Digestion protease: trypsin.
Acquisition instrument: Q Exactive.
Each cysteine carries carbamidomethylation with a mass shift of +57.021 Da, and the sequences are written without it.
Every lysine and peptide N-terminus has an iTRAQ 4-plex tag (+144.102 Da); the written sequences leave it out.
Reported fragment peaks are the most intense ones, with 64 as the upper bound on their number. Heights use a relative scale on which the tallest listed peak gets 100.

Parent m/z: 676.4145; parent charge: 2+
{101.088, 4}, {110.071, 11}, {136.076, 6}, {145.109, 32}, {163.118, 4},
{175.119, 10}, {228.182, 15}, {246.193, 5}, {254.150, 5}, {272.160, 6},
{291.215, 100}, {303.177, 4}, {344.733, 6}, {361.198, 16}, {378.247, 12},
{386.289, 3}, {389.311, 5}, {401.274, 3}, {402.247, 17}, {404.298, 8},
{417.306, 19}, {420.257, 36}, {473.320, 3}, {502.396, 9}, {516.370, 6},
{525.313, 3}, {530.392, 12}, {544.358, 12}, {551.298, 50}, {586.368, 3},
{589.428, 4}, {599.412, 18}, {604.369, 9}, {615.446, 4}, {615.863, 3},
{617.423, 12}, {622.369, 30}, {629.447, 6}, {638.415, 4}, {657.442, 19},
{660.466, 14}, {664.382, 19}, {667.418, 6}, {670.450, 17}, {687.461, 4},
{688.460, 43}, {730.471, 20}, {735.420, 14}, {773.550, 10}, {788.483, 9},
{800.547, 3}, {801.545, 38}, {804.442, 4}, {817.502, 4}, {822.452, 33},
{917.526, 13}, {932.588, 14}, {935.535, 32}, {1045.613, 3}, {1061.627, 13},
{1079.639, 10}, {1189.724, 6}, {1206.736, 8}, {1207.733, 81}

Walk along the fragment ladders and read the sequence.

With a charge of 2+, the precursor at m/z 676.4145 amounts to 1350.814 Da as a neutral molecule.

We read the y series from the C-terminus, starting from water plus a proton (19.018):
y1 291.215: +272.197 = K(+144.10)
y2 420.257: +129.042 = E
y3 551.298: +131.041 = M
y4 664.382: +113.084 = L/I
y5 735.420: +71.038 = A
y6 822.452: +87.032 = S
y7 935.535: +113.083 = L/I
Spacing between the final y ion and MH+: 416.29 = K(+144.10) with the terminal +144.10

From a start of one proton (1.007), the b ions read from the N-terminal end:
b1 417.306: +416.299 = K(+144.10) with the terminal +144.10
b2 530.392: +113.086 = L/I
b3 617.423: +87.031 = S
b4 688.460: +71.037 = A
b5 801.545: +113.085 = L/I
b6 932.588: +131.043 = M
b7 1061.627: +129.039 = E
Subtract the last b ion from the whole peptide (MH+, less water): 272.18 = K(+144.10)

Peptide matched to the spectrum: KLSAIMEK, computed mass 1350.827 Da. The mass differences alone cannot distinguish L from I.

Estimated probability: 90%
Interpreted peaks: 291.215 (y1), 420.257 (y2), 551.298 (y3), 664.382 (y4), 735.420 (y5), 822.452 (y6), 935.535 (y7), 417.306 (b1), 530.392 (b2), 617.423 (b3), 688.460 (b4), 344.733 (b4²⁺), 801.545 (b5), 401.274 (b5²⁺), 932.588 (b6), 1061.627 (b7), 402.247 (y2-H2O), 804.442 (y6-H2O), 917.526 (y7-H2O), 599.412 (b3-H2O), 670.450 (b4-H2O), 389.311 (a1), 502.396 (a2), 589.428 (a3), 660.466 (a4), 773.550 (a5), 667.418 (parent-H2O²⁺), 254.150 (internal LSA-H2O), 272.160 (internal LSA), 145.109 (whole tag)